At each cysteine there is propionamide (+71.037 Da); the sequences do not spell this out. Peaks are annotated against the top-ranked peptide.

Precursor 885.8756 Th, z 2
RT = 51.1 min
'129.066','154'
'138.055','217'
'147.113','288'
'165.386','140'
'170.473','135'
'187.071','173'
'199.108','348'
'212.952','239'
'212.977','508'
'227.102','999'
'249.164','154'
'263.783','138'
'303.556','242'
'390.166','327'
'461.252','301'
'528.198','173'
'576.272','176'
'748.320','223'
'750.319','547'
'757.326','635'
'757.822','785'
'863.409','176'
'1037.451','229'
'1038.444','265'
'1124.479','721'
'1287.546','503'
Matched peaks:
- y1 +K, 147.113
- y4 +AGW, 461.252
- y5 +D, 576.272
- y6 +C, 750.319
- y7 +I, 863.409
- y8 +C, 1037.451
- y9 +S, 1124.479
- y10 +Y, 1287.546
- y12^2 +PE, 757.326
- b2 +AG, 129.066
- y12-H2O^2, 748.320
- int(GE), 187.071
- int(EP-CO), 199.108
- int(EP), 227.102
- int(PEY), 390.166
- y12^2 isotope, 757.822
Putative peptide: AGEPEYSCICDAGWK (0.99)
PTMs: only the fixed ones
Elemental formula: C76H111N19O26S2
Theoretical neutral mass: 1769.7389 Da
Mass error: -1.3 ppm
Explained intensity: 75%
Backbone bonds with an ion: 10 of 14
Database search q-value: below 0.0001
Protein's organism: Bos taurus
Measured neutral mass: 1769.737 Da
Stretches of unproven order: A1-G2, P4-E5, A12-W14

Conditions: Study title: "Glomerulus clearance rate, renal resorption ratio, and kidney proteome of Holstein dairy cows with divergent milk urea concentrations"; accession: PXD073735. In terms of species, the sample is from Bos taurus. Experimental condition: strain: German Holstein; material: kidney cortex and medulla; medium: total mixed ration, 15% crude protein. The proteins were cleaved with trypsin. The measurements were made on Q Exactive HF.